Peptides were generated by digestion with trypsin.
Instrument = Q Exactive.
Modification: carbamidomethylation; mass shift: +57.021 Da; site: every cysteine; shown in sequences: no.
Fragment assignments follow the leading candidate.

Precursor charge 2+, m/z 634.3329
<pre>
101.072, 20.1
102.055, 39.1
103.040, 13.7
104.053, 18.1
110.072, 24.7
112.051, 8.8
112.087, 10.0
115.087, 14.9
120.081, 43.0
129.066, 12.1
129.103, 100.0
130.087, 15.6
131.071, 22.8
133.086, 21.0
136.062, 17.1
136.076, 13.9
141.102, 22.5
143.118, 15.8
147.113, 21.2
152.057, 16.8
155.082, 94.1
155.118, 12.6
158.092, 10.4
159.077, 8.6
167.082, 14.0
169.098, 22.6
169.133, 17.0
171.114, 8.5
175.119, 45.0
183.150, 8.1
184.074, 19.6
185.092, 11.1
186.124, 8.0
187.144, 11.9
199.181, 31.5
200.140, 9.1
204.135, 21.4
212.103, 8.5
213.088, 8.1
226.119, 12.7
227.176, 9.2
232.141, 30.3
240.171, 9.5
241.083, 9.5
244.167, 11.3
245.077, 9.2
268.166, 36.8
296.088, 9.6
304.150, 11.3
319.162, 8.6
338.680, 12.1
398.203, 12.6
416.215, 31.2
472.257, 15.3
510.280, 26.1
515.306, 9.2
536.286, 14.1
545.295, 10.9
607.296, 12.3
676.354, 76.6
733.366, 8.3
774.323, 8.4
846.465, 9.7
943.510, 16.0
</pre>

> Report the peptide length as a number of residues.
Its length is 11 residues.

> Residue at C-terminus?
Residue: arginine (R).

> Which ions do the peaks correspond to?
H immonium (110.072), R-NH3 immonium (112.087), y1-NH3 (158.092), y1 (175.119), a2 (199.181), b2 (227.176), int(LPG) (268.166), y6-H3PO4²⁺ (338.680), y9-H3PO4²⁺ (472.257), y4 (510.280), y6-H3PO4 (676.354), y6 (774.323), y8-H3PO4 (846.465), y9-H3PO4 (943.510)

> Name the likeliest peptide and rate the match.
1) LLPGLPS(ph)PHTR: almost certain

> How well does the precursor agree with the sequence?
The theoretical value, m/z 634.3316, yields a relative error of +2.1 ppm.

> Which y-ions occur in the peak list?
y1, y4 and y6.

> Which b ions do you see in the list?
b2.